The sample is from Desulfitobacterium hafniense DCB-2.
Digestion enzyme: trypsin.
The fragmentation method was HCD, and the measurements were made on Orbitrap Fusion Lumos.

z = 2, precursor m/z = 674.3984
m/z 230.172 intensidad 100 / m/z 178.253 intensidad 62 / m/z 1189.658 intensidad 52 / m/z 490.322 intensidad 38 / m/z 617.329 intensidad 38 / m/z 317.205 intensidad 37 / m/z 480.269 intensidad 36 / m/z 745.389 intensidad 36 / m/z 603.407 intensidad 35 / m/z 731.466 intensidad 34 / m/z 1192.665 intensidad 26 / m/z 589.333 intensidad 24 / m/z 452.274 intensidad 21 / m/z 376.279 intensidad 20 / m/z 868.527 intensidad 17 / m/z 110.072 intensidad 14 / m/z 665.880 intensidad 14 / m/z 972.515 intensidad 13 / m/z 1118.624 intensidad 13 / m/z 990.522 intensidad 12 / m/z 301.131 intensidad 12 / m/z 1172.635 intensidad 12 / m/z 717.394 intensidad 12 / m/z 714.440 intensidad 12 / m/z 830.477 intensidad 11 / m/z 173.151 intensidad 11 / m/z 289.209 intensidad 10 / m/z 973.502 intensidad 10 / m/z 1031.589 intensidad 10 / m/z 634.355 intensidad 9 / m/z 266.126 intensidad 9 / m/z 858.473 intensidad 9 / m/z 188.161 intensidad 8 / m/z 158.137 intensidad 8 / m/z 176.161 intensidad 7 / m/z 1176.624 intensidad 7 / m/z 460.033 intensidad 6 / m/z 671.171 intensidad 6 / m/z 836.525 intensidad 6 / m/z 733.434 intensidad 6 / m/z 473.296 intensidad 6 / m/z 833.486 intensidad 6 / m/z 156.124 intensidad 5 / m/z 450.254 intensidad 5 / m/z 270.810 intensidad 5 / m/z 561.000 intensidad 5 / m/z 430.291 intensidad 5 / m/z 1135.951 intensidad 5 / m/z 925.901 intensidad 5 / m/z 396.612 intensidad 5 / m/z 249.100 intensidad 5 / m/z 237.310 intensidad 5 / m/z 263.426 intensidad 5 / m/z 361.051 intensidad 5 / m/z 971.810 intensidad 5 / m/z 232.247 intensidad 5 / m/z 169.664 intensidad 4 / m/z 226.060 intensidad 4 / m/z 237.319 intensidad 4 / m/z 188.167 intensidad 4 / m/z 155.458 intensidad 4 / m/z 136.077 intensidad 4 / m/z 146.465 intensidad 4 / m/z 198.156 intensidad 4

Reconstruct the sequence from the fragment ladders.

The precursor at m/z 674.3984, charge 2+, has a neutral mass of 1346.782 Da.

y series, C-terminal residue first, counted from water plus a proton (19.018):
y1 376.279: +357.261 = K(+229.16)
y2 490.322: +114.043 = N
y3 603.407: +113.085 = L/I
y4 731.466: +128.059 = Q
y5 868.527: +137.061 = H
y6 1031.589: +163.062 = Y
How far from the last y ion to MH+? 316.20 = S with the terminal +229.16

From the N-terminus, the b series, with one proton (1.007) as its origin:
b1 317.205: +316.198 = S with the terminal +229.16
b2 480.269: +163.064 = Y
b3 617.329: +137.060 = H
b4 745.389: +128.060 = Q
b5 858.473: +113.084 = L/I
b6 972.515: +114.042 = N
From: last b ion; to: whole peptide (MH+ - H2O); difference: 357.26 = K(+229.16)

The sequence assigned to this spectrum is [TMT6plex]-SYHQLNK[TMT6plex], and its computed mass is 1346.771 Da. The steps do not tell L from I, so the letters chosen there are not shown by the ladders.

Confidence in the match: 99%
Ions assigned: 376.279 [y1], 490.322 [y2], 603.407 [y3], 731.466 [y4], 868.527 [y5], 1031.589 [y6], 317.205 [b1], 480.269 [b2], 617.329 [b3], 745.389 [b4], 858.473 [b5], 972.515 [b6], 473.296 [y2-NH3], 714.440 [y4-NH3], 289.209 [a1], 452.274 [a2], 589.333 [a3], 717.394 [a4], 830.477 [a5], 665.880 [precursor-NH3++], 266.126 [int. HQ], 301.131 [int. YH], 110.072 [Imm-H], 136.077 [Imm-Y], 230.172 [cleaved tag]